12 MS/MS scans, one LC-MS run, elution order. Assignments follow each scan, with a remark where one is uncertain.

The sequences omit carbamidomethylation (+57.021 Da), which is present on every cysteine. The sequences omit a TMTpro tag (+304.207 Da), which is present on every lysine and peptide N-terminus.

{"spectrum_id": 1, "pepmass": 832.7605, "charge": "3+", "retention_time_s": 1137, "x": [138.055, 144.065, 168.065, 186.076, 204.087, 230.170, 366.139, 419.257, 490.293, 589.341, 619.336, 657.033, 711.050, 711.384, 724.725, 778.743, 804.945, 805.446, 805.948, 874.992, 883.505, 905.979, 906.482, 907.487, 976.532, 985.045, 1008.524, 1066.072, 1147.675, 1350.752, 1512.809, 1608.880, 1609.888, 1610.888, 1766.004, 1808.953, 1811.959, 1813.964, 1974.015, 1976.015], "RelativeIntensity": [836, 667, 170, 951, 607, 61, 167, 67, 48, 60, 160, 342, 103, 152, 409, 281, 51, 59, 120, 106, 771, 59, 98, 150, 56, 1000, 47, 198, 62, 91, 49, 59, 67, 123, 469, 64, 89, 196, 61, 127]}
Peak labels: no ion series assigned
Best match: none found

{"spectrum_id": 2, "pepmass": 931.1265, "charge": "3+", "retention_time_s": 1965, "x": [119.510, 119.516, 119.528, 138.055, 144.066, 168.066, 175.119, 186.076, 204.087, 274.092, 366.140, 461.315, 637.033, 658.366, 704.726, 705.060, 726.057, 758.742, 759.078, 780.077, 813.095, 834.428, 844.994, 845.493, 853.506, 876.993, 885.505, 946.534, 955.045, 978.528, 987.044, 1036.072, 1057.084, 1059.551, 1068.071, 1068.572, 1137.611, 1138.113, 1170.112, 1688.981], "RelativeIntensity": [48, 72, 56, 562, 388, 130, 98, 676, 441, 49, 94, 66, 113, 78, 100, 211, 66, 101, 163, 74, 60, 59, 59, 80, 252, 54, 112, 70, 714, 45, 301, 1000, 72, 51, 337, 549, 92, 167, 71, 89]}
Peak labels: no ion series assigned
Best match: no peptide assigned

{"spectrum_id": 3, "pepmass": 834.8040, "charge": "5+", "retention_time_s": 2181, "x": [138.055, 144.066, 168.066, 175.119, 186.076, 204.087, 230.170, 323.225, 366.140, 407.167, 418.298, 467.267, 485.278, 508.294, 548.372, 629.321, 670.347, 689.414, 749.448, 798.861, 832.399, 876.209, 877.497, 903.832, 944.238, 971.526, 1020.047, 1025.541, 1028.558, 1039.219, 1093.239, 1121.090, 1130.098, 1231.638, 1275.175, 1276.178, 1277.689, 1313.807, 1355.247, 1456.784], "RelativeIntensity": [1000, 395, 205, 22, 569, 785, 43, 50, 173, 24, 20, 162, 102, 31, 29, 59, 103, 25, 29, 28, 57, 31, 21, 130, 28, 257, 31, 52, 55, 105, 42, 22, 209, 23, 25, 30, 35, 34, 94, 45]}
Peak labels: 749.448 (y4); 418.298 (b1); 689.414 (b4); 1130.098 (b18(2+)); 1121.090 (b18-H2O(2+)); 138.055 (oxonium HexNAc fragment); 144.066 (oxonium HexNAc fragment); 168.066 (oxonium HexNAc-2H2O); 186.076 (oxonium HexNAc-H2O); 204.087 (oxonium HexNAc); 366.140 (oxonium HexHexNAc); 903.832 (Y0(3+)); 971.526 (Y1(3+)); 1039.219 (Y2(3+)); 1093.239 (Y3(3+)); 1355.247 (Y0(2+)); 1456.784 (Y1(2+))
Best match: IAEAMLQTTTRPN(HexNAc4Hex4)QTPNSK (probable, 90%)
Elemental formula: C159[13C]14H291N33[15N]4O77S | Theoretical neutral mass: 4169.0064 Da | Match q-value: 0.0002 | Order not shown by the fragments: A2-A4, M5-T15, P16-S18

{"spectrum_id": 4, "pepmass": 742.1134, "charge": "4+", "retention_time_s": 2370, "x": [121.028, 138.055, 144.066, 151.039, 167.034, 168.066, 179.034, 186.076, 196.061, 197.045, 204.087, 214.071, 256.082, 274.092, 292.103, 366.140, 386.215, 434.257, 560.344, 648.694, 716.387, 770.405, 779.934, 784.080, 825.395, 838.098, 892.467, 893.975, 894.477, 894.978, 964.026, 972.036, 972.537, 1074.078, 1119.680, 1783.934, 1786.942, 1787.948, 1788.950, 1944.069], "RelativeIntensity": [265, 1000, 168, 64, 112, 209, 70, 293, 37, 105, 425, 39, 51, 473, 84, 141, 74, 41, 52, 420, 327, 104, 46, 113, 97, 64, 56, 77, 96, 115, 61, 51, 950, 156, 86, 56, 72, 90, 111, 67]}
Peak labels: no ion series assigned
Best match: unknown

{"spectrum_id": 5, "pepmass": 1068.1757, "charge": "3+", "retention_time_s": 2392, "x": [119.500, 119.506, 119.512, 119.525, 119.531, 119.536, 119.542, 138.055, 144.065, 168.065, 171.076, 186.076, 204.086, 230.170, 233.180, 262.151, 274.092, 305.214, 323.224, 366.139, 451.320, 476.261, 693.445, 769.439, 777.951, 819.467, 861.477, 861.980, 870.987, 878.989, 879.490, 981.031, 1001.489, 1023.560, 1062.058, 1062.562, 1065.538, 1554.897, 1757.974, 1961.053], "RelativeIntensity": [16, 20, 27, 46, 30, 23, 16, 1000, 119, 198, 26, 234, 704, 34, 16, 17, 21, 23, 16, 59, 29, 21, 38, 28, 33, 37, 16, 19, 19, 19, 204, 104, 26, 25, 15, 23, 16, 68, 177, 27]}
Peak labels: 451.320 (y1); 693.445 (y3); 1023.560 (y6); 138.055 (oxonium HexNAc fragment); 144.065 (oxonium HexNAc fragment); 168.065 (oxonium HexNAc-2H2O); 186.076 (oxonium HexNAc-H2O); 204.086 (oxonium HexNAc); 366.139 (oxonium HexHexNAc); 777.951 (Y0(2+)); 879.490 (Y1(2+)); 981.031 (Y2(2+)); 1062.058 (Y3(2+)); 1554.897 (Y0); 1757.974 (Y1); 1961.053 (Y2); 305.214 (whole tag); 1062.562 (Y3(2+)+i)
Best match: N(HexNAc5Hex3Fuc1)ISQDLEK (probable, 90%)
Elemental formula: C119[13C]14H222N18[15N]4O66 | Theoretical neutral mass: 3201.5043 Da | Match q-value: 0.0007 | Order not shown by the fragments: N1-I2, S3-D5, L6-E7

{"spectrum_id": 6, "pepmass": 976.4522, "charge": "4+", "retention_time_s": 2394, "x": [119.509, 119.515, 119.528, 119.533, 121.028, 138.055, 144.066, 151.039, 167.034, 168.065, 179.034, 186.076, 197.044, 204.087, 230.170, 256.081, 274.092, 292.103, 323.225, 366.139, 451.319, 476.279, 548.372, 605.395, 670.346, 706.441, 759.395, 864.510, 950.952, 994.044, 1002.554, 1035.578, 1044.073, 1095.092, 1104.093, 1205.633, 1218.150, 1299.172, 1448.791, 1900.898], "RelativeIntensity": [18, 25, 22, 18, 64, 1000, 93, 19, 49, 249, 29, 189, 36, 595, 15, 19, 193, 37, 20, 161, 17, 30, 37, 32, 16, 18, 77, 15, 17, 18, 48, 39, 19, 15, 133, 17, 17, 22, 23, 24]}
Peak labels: 451.319 (y1); 548.372 (y2); 605.395 (y3); 706.441 (y4); 864.510 (y6); 476.279 (b2); 759.395 (b5); 138.055 (oxonium HexNAc fragment); 144.066 (oxonium HexNAc fragment); 168.065 (oxonium HexNAc-2H2O); 186.076 (oxonium HexNAc-H2O); 204.087 (oxonium HexNAc); 366.139 (oxonium HexHexNAc); 1002.554 (Y0(2+)); 1104.093 (Y1(2+)); 1205.633 (Y2(2+))
Best match: GNPGEPGLNGTTGPK with an N-glycan of about 1899 Da, composition not settled (probable, 90%)

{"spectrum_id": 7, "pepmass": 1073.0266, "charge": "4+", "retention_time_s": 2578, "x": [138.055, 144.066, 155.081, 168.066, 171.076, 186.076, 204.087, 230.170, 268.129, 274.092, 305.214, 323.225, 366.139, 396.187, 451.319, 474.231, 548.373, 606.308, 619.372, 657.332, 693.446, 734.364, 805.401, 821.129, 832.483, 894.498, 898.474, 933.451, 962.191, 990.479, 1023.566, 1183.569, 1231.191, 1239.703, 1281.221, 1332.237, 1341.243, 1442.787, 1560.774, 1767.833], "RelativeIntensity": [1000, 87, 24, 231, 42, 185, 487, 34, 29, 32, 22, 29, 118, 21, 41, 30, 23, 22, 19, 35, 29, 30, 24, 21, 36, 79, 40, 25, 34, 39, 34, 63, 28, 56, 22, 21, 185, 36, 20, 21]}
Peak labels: 451.319 (y1); 693.446 (y3); 1023.566 (y6); 138.055 (oxonium HexNAc fragment); 144.066 (oxonium HexNAc fragment); 168.066 (oxonium HexNAc-2H2O); 186.076 (oxonium HexNAc-H2O); 204.087 (oxonium HexNAc); 366.139 (oxonium HexHexNAc); 894.498 (Y1(3+)); 962.191 (Y2(3+)); 1239.703 (Y0(2+)); 1341.243 (Y1(2+)); 1442.787 (Y2(2+)); 305.214 (whole tag)
Best match: YEQAKNISQDLEK with an N-glycan of about 1810 Da, composition not settled, taking the precursor as the M+1 isotope peak (probable, 90%)

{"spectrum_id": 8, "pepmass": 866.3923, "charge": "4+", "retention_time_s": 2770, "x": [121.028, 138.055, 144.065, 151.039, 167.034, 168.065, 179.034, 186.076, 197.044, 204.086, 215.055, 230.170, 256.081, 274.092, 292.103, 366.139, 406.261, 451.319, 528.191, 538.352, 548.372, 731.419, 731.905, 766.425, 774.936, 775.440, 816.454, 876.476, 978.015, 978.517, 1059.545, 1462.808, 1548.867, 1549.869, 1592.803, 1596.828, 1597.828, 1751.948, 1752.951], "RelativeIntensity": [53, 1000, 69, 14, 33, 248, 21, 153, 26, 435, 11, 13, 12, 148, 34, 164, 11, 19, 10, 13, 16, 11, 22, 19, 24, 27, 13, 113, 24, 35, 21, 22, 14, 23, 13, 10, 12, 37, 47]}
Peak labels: 451.319 (y1); 538.352 (y2); 406.261 (b1); 138.055 (oxonium HexNAc fragment); 144.065 (oxonium HexNAc fragment); 168.065 (oxonium HexNAc-2H2O); 186.076 (oxonium HexNAc-H2O); 204.086 (oxonium HexNAc); 274.092 (oxonium NeuAc-H2O); 292.103 (oxonium NeuAc); 366.139 (oxonium HexHexNAc); 528.191 (oxonium Hex2HexNAc); 774.936 (Y0(2+)); 876.476 (Y1(2+)); 978.015 (Y2(2+)); 1548.867 (Y0); 1751.948 (Y1); 775.440 (Y0(2+)+i); 978.517 (Y2(2+)+i); 1549.869 (Y0+i); 1752.951 (Y1+i)
Best match: TLFCN(HexNAc4Hex5NeuAc1)ASK (probable, 90%)
Elemental formula: C129[13C]14H234N18[15N]4O72S | Theoretical neutral mass: 3461.5397 Da | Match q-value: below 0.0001 | Order not shown by the fragments: L2-A6

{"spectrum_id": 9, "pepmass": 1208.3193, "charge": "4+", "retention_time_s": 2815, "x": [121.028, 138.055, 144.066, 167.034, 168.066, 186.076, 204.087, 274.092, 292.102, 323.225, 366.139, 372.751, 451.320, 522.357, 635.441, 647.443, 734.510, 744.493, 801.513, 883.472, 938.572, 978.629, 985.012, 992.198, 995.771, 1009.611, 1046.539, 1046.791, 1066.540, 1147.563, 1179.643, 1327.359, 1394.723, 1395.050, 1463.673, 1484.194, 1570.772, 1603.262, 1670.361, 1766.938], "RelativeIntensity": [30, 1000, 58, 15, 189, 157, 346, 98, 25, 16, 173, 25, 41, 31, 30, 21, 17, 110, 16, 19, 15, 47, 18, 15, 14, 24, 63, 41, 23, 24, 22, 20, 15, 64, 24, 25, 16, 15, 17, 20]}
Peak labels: no ion series assigned
Best match: unidentified

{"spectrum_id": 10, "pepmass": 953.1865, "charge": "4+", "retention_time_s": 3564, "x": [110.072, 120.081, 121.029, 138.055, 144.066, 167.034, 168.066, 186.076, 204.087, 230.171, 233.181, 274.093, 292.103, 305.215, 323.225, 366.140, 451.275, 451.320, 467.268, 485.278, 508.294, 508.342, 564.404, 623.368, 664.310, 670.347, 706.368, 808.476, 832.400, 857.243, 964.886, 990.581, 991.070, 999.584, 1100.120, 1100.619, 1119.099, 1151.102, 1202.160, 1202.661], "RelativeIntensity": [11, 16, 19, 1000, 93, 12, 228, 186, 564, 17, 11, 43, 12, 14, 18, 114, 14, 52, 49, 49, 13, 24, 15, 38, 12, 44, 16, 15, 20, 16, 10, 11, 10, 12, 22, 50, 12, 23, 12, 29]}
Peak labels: no ion series assigned
Best match: none found

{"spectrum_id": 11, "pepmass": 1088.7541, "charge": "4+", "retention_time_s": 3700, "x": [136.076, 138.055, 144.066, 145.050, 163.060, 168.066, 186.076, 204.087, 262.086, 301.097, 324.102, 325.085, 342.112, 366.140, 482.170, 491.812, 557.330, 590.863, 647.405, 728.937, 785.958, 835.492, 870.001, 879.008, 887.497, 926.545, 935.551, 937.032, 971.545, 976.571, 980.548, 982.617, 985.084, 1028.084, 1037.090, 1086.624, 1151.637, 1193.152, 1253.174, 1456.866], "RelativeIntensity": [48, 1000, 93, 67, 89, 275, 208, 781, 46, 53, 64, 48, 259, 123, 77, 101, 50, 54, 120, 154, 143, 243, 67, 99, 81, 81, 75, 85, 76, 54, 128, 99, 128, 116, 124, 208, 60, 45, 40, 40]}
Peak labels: no ion series assigned
Best match: no reliable match

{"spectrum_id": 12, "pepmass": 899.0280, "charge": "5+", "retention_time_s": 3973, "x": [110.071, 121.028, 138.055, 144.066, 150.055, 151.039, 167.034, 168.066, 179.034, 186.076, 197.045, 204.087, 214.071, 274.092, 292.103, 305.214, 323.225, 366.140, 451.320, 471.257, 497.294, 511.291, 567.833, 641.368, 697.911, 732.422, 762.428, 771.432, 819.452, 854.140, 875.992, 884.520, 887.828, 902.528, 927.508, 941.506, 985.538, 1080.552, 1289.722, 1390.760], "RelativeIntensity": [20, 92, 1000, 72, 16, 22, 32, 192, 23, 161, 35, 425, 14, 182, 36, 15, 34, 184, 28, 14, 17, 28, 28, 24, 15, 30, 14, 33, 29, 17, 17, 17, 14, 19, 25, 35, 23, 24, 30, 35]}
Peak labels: no ion series assigned
Best match: no confident match

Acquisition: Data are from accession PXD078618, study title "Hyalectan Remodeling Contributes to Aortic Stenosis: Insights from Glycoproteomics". The sample was sourced from Homo sapiens. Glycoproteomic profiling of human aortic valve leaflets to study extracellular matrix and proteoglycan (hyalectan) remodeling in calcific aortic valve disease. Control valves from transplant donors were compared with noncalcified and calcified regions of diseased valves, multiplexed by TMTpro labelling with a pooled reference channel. Guanidine HCl extracts of valve leaflets; reduction, alkylation, trypsin/LysC digestion, C18 cleanup, TMTpro 16plex labelling, HILIC-Z glycopeptide enrichment into 16 fractions; nanoLC C18 on Orbitrap Ascend with HCD-alt-EThcD. Sample details: material: aortic valve leaflet; extract: guanidine HCl extract, glycopeptide enriched (HILIC-Z); multiplexed groups: control valve, noncalcified and calcified regions of diseased valve, pooled reference. The protease here was trypsin. MS/MS on Orbitrap Ascend, fragmentation by HCD.